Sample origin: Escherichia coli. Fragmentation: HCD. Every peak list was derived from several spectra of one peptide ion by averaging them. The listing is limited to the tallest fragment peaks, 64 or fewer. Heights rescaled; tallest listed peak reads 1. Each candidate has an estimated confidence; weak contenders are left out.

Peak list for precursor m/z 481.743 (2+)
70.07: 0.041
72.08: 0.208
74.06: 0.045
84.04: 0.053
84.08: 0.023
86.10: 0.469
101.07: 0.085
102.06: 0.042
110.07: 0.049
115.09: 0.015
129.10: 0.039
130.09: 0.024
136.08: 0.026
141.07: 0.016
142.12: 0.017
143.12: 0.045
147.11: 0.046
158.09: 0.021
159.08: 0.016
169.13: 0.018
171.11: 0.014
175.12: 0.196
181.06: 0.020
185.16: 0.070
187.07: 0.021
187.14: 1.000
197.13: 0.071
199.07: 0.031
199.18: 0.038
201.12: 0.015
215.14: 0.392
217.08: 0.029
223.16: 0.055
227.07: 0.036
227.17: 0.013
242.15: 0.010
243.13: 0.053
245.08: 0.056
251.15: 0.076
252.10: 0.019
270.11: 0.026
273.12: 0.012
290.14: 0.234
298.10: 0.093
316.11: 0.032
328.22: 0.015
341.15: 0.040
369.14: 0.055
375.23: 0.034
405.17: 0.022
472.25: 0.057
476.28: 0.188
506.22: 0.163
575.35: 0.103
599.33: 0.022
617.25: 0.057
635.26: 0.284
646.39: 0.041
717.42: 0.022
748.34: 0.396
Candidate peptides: {"TLIETDDR": "very high"}
PTMs: none; Matched intensity: 67%; Backbone bonds with an ion: 6 of 7; Protein match: Putative transposon gamma-delta 80.3 kDa protein (tnpX, Q00042); Protein positions: 36-43; Organism: Escherichia coli; Residues the ladder does not order: T1-L2
Fragment ions: a2 (187.14), Imm-L/I (86.10), y6 (748.34), b2 (215.14), y5 (635.26), y2 (290.14), y1 (175.12), y4 (506.22), b2-H2O (197.13), y5-H2O (617.25), Imm-E-H2O (84.04), internal IE (243.13), a1 (74.06), Imm-E (102.06), internal LI-CO (199.18), internal TD-H2O (199.07), internal TD (217.08), y3 (405.17), y1-NH3 (158.09), b3 (328.22), internal LI (227.17), y2-NH3 (273.12)